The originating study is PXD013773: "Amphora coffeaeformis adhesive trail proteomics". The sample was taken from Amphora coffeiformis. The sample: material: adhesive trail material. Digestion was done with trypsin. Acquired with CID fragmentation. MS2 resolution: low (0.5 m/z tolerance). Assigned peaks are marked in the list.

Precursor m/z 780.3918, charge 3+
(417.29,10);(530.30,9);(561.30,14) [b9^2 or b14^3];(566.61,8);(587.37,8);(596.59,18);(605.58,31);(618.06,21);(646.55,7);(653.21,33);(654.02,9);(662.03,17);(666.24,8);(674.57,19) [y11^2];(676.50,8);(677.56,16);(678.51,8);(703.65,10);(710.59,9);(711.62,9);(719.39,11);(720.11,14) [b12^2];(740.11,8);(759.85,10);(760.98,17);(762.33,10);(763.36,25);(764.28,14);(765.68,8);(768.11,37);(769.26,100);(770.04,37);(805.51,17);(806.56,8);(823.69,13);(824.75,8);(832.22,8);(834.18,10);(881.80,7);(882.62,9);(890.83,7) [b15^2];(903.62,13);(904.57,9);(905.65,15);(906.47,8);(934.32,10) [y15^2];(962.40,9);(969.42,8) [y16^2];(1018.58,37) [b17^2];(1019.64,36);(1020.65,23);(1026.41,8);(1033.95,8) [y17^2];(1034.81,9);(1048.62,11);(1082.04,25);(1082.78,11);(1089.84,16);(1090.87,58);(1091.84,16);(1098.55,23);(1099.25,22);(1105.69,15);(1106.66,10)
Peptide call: [+57.0215]-SQEAIHLRETTDIEVQQER
Confidence in the match: 50%
Could also be: SQEAIHLRE[+57.0215]TTDIEVQQER - 20%; SQEAIH[+57.0215]LRETTDIEVQQER - 10%
Localization is not certain.
Precursor neutral mass: 2338.154 Da